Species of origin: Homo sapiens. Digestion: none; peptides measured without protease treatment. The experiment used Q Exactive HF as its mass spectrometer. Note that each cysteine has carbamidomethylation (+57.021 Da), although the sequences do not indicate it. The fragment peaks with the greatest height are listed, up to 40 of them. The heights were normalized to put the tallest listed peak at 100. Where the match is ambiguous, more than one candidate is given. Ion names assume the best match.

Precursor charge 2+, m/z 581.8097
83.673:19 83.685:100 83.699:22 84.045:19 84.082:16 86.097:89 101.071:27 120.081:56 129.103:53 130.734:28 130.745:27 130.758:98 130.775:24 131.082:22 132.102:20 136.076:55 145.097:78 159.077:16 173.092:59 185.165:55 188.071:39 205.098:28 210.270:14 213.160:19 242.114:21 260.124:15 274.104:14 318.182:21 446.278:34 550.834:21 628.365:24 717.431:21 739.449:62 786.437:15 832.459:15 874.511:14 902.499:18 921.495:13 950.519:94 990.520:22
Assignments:
84.082 imm. K-NH3
86.097 imm. L/I
145.097 a2
173.092 b2
205.098 y1
242.114 b3-H2O
260.124 b3
274.104 SAD internal
318.182 y2
446.278 y3
717.431 y6
832.459 y7
990.520 y9
Candidate peptides:
1. TASADGTIKLW 0.99
Elemental formula: C52H83N13O17
Precursor mass error: +1.6 ppm
Bond coverage: 7 of 10
Protein match: Transducin beta-like protein 3 (TBL3, Q12788)
Location: 538-548
Organism: Homo sapiens